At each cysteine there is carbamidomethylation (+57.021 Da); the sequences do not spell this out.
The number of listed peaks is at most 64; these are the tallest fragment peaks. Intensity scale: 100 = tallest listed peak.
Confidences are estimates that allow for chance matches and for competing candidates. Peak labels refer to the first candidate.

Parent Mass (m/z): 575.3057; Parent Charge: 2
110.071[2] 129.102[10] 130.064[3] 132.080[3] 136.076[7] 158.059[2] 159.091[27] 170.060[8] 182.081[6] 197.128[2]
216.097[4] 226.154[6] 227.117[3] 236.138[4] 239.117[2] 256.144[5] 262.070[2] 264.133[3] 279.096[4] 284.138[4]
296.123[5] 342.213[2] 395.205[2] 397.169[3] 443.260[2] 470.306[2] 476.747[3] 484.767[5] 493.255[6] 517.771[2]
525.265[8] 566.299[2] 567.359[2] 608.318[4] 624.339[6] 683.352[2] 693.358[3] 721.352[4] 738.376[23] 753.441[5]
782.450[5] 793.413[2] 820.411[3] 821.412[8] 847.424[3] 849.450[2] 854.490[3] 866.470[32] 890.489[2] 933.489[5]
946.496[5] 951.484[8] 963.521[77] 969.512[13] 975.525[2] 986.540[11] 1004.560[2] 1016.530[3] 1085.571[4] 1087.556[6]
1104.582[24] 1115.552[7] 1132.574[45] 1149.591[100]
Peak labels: y(8) at 963.521, y(7) at 866.470, imm. W at 159.091, y(6) at 738.376, y(4) at 525.265, imm. Y at 136.076, y(1) at 182.081, y(5) at 624.339, PK internal at 226.154, y(2) at 296.123, a(2) at 256.144, y(8)-NH3 at 946.496, b(8) 2+ at 484.767, b(6) at 753.441, b(5)-NH3 at 608.318, y(6)-NH3 at 721.352, TN internal at 216.097, y(2)-NH3 at 279.096, b(2) at 284.138, b(7) at 854.490, y(3) at 397.169, PKNVK internal at 567.359, KNVK internal at 470.306, NVKT internal at 443.260, y(7)-NH3 at 849.450, b(3)-NH3 at 395.205, KNV internal at 342.213, prec-H2O 2+ at 566.299
Interpretation: WPKNVKTNY
Certainty: secure
Mods: none; Precursor mass error: -0.9 ppm; Explained intensity: 45%; Cleavages seen: 8 of 8; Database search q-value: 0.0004; Precursor neutral mass: 1148.597 Da; Order not shown by the fragments: none

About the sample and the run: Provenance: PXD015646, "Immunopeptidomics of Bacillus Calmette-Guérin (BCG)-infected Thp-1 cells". Experimental condition: organism: Homo sapiens infected with Mycobacterium bovis BCG; strain: THP-1; material: macrophage-like cells (PMA-differentiated); treatment: infection with BCG-GFP; extract: HLA class I-bound peptides (W6/32 immunoprecipitation); fraction: pooled odd HPLC fractions. Keep in mind that nobody digested this sample with a protease before measuring it. Instrument | Orbitrap Fusion Lumos.